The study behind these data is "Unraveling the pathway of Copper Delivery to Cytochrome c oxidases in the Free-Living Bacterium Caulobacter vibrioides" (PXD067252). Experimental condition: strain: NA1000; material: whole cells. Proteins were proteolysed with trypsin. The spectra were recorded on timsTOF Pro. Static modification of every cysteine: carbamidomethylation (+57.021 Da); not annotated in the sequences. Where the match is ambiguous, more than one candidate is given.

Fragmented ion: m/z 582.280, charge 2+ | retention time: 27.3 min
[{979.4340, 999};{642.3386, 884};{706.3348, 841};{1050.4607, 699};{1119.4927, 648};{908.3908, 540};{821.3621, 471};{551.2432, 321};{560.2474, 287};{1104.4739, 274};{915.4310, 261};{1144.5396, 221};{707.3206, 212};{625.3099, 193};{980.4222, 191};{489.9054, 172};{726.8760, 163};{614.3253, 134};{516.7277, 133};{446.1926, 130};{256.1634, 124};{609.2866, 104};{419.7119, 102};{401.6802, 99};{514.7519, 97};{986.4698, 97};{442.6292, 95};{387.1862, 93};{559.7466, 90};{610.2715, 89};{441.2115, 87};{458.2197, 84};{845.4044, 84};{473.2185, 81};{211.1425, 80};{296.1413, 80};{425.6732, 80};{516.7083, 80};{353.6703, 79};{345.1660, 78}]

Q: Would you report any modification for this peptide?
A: Yes, the peptide is modified: oxidation on M8.

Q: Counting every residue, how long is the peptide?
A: 10 residues long.

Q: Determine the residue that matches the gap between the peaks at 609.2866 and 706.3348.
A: A difference of 97.0482 is observed; it matches proline (P), residue mass 97.0528.

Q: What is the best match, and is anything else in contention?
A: IAASDPTM(ox)WR (confidence 0.99)

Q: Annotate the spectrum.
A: 256.1634: b3, 353.6703: y5 2+, 446.1926: y7-NH3 2+, 458.2197: b5, 516.7277: y9-H2O 2+, 609.2866: y4, 642.3386: y5-CH4SO, 706.3348: y5, 821.3621: y6, 908.3908: y7, 915.4310: y8-CH4SO, 979.4340: y8, 986.4698: y9-CH4SO, 1050.4607: y9

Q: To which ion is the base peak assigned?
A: That's y8 at m/z 979.4340, in other words the last 8 residues (ASDPTMWR), charge 1+.

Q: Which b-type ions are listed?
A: b3 and b5.

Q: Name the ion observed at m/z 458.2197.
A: The peak at m/z 458.2197 is b5: the first 5 residues (IAASD), charge 1+.

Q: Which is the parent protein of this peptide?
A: prephenate dehydrogenase (CCNA_02307, A0A0H3CA35), residues 234 to 243.